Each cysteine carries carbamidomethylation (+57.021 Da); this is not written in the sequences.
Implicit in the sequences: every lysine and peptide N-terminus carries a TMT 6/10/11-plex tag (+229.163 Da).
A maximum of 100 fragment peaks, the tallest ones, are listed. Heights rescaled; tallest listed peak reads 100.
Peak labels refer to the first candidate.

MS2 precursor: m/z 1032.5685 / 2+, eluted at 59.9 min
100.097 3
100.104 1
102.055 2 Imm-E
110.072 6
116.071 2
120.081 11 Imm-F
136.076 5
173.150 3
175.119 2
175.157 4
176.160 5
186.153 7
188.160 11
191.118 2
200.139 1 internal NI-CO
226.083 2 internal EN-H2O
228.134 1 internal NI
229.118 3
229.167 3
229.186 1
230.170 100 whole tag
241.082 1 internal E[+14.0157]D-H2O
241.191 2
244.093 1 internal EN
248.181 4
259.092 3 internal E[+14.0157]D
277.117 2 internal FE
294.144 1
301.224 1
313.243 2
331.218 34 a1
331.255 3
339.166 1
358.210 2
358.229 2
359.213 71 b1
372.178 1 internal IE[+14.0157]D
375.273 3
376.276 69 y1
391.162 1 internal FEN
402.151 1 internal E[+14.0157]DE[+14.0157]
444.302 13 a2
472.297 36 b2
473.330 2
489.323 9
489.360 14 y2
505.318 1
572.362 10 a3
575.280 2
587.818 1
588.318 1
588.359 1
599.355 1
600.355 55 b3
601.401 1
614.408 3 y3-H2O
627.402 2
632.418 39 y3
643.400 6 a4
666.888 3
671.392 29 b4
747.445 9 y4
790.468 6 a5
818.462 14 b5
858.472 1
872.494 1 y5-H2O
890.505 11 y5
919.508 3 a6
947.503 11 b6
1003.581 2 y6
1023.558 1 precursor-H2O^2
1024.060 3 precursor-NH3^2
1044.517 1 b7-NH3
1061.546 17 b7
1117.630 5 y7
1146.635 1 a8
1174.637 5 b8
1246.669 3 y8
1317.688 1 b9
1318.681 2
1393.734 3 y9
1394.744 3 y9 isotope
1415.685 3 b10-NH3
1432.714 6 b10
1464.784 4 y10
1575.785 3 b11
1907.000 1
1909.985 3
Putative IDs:
- ELQAFENIE[+14.0157]DE[+14.0157]IK | 0.90
Modifications: methylation on E9 and methylation on E11 | Monoisotopic mass: 2063.1192 Da | Precursor error: +1.6 ppm | Explained intensity: 85% | Order not fixed by the main ion series: none

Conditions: Species sampled: Mus musculus. Sample conditions: strain: C57BL/6 background; material: tibialis anterior muscle; health: mixed: healthy and Duchenne muscular dystrophy models; time: 16 weeks of age; multiplexed genotypes: wild type, mdx, mdx52 (3 mice each); fraction: IEF fraction 26. Enzyme used for proteolysis: trypsin. Peptides were fragmented with HCD and the spectra were recorded on Q Exactive.